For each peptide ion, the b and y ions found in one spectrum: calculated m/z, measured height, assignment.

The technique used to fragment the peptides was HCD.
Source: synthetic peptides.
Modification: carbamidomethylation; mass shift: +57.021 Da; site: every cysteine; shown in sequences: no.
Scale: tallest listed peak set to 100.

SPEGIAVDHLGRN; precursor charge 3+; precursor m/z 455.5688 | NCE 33
133.061(11.1) (y1)
185.092(79.1) (b2)
289.162(4.2) (y2)
298.667(59.7) (y5++)
314.135(16.7) (b3)
346.183(93.0) (y3)
356.180(37.5) (y6++)
371.156(6.9) (b4)
405.714(37.5) (y7++)
441.233(100.0) (y8++)
453.719(1.4) (b9++)
459.267(76.3) (y4)
484.240(5.6) (b5)
497.775(16.7) (y9++)
526.286(90.2) (y10++)
555.277(4.2) (b6)
590.807(54.1) (y11++)
596.326(54.1) (y5)
639.333(5.6) (y12++)
711.353(58.3) (y6)
769.373(2.8) (b8)
810.422(26.4) (y7)
881.459(34.7) (y8)
1051.564(4.2) (y10)

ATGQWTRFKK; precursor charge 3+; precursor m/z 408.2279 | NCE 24
147.113(6.0) (y1)
173.092(11.0) (b2)
433.256(6.0) (y6++)
497.285(4.0) (y7++)
525.796(100.0) (y8++)
576.320(46.0) (y9++)
679.425(2.0) (y5)
865.504(3.0) (y6)

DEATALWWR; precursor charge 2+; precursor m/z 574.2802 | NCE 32
175.119(25.0) (y1)
245.077(100.0) (b2)
316.114(24.0) (b3)
330.684(1.0) (y4++)
361.198(22.0) (y2)
417.162(7.0) (b4)
488.199(3.0) (b5)
547.278(51.0) (y3)
601.283(2.0) (b6)
660.362(50.0) (y4)
731.399(61.0) (y5)
832.446(68.0) (y6)
903.484(67.0) (y7)